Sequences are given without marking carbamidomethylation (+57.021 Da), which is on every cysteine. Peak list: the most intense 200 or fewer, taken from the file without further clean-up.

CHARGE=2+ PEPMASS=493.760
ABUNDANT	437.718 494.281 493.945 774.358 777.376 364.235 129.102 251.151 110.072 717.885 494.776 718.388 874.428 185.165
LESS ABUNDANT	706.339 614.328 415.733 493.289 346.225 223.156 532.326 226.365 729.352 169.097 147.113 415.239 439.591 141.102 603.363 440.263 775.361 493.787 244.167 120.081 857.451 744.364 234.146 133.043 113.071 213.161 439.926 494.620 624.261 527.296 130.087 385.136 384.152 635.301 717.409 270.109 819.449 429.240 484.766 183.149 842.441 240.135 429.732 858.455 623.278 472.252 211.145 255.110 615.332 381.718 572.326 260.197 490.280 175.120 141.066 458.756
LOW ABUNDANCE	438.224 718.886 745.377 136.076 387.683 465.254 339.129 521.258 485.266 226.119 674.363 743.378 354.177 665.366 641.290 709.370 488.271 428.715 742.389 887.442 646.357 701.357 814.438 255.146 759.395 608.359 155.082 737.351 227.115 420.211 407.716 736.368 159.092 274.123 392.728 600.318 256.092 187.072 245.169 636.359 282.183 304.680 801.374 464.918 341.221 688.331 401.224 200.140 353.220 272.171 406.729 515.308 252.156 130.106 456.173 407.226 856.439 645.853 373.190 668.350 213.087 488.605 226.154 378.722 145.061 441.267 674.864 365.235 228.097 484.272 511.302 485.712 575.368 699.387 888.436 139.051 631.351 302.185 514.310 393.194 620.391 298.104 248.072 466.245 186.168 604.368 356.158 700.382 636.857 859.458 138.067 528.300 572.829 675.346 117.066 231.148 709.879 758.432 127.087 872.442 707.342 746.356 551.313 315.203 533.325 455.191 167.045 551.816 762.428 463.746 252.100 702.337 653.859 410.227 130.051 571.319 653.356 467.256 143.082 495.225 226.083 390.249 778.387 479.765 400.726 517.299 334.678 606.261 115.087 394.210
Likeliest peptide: VLCSSPAPR 0.90
Molecular formula: C41H71N13O13S | Calculated mass: 985.5015 Da | Backbone bonds with an ion: 7 of 8 | Protein match: Palmitoyltransferase ZDHHC5 (ZDHHC5, Q9C0B5) | Location: 243-251 | Measured neutral mass: 985.505 Da | Residues whose order the peaks leave open: P6-A7
Peak identities: 133.043 imm. C(cam), 175.120 y1, 185.165 a2, 186.168 a2 M+1, 213.161 b2, 255.146 y2-NH3, 272.171 y2, 373.190 b3, 387.683 y7++, 440.263 y4, 441.267 y4 M+1, 527.296 y5, 528.300 y5 M+1, 614.328 y6, 615.332 y6 M+1, 774.358 y7, 775.361 y7 M+1, 887.442 y8
Probably co-isolated: APGPGPPPAAR, charge 2, m/z 494.27; its peaks: 169.097 b2, 226.119 b3, 511.302 y5, 742.389 b9, 762.428 y8, 819.449 y9

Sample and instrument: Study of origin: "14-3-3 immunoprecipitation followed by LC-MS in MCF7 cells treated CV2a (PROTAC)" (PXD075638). The sample was obtained from Homo sapiens. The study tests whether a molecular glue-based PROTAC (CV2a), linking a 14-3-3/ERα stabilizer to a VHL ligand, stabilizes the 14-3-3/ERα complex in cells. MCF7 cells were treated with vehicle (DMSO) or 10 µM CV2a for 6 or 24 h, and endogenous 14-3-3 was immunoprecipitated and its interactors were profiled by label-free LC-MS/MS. Experimental condition: strain: MCF7; material: cells; extract: pan-14-3-3 immunoprecipitation. Protease used: trypsin. Precursors were fragmented using HCD; instrument: Orbitrap Exploris 480.